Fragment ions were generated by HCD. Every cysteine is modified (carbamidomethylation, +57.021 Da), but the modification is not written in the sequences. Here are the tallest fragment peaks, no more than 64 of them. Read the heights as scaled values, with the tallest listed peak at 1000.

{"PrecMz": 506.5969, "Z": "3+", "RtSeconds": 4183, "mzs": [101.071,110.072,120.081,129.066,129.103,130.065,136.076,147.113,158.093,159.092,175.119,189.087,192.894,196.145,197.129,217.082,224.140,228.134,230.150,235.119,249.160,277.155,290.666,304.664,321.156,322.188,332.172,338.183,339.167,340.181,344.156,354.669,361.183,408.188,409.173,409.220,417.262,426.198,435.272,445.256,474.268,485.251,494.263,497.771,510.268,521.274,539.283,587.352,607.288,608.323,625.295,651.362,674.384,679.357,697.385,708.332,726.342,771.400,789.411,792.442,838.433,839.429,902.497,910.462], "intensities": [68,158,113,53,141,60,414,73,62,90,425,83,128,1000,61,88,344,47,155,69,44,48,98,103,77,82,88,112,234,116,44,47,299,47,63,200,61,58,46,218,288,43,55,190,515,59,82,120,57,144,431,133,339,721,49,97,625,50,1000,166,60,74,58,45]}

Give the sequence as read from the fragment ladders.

Precursor: m/z 506.5969; charge: 3+; neutral mass: 1516.769 Da.

Series: y; read from: C-terminus; start: water plus a proton (19.018):
y1 175.119: +156.101 = R
y2 338.183: +163.064 = Y
y3 409.220: +71.037 = A
y4 510.268: +101.048 = T
y5 625.295: +115.027 = D
y6 726.342: +101.047 = T
y7 839.429: +113.087 = L/I
y8 910.462: +71.033 = A
What is left from the last y ion to MH+: 607.31 = a stretch that the mass alone does not identify

The b ladder begins at 1.007 (a proton) and is read from the N-terminus:
b 332.172: +331.165 = a stretch that the mass alone does not identify
b 445.256: +113.084 = L/I
b 608.323: +163.067 = Y
b 679.357: +71.034 = A
b 792.442: +113.085 = L/I

Together the steps give <331.165>LYALTDTAYR, with each open stretch written as its mass. L = Leu or Ile.

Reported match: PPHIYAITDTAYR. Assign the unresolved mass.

331.165: PPH, 331.164 by calculation
The whole peptide comes to 1516.767 Da, against 1516.769 measured.

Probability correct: 99%
Labelled peaks:
  175.119 y1
  338.183 y2
  409.220 y3
  510.268 y4
  625.295 y5
  726.342 y6
  839.429 y7
  910.462 y8
  332.172 b3
  445.256 b4
  608.323 b5
  304.664 b5 2+
  679.357 b6
  340.181 b6 2+
  792.442 b7
  158.093 y1-NH3
  321.156 y2-NH3
  607.288 y5-H2O
  708.332 y6-H2O
  354.669 y6-H2O 2+
  417.262 a4
  651.362 a6
  189.087 TD-CO internal
  217.082 TD internal
  235.119 PH internal
  249.160 IY-CO internal
  277.155 IY internal
  485.251 HIYA internal
  110.072 immonium H
  136.076 immonium Y